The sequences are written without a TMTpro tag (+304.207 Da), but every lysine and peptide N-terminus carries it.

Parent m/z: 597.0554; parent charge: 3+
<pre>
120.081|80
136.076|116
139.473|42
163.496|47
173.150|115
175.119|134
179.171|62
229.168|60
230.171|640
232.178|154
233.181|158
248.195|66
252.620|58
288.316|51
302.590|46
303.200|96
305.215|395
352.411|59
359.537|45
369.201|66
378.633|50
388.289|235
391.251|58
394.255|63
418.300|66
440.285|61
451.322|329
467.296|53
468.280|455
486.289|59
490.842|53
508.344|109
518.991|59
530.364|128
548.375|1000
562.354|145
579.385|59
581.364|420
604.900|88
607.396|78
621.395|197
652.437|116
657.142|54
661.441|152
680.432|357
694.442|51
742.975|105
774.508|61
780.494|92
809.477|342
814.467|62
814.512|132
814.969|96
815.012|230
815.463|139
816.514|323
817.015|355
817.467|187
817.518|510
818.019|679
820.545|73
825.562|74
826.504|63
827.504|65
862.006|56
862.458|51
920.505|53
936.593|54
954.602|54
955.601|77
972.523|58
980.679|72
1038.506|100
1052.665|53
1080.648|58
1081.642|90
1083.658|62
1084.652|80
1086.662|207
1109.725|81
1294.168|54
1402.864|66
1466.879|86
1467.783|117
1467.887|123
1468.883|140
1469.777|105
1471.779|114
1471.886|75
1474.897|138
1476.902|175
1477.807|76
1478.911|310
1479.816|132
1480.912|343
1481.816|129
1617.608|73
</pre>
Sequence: YLVEKPK - 99%
Mods: only the fixed ones
Chemical formula: C66[13C]21H144N12[15N]6O20
Precursor mass error: +6.3 ppm
Taxon: Mus musculus
Measured neutral mass: 1788.144 Da
Marked peaks:
548.375  y2
468.280  b1
581.364  b2
305.215  tag ion
680.432  b3
809.477  b4
451.322  y1
621.395  b5^2
661.441  y6^2
530.364  y2-H2O
136.076  imm(Y)
652.437  a3
604.900  y5^2
1109.725  y4
980.679  y3
440.285  a1
774.508  LVEK internal
490.842  y3^2

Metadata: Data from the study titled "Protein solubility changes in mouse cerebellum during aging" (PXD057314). Sampled organism(s): Mus musculus. Experimental condition: run type: fraction series; material: cerebellum; fraction: 30. Protein cleavage by trypsin. Fragment spectra were generated by HCD and measured on Orbitrap Exploris 480.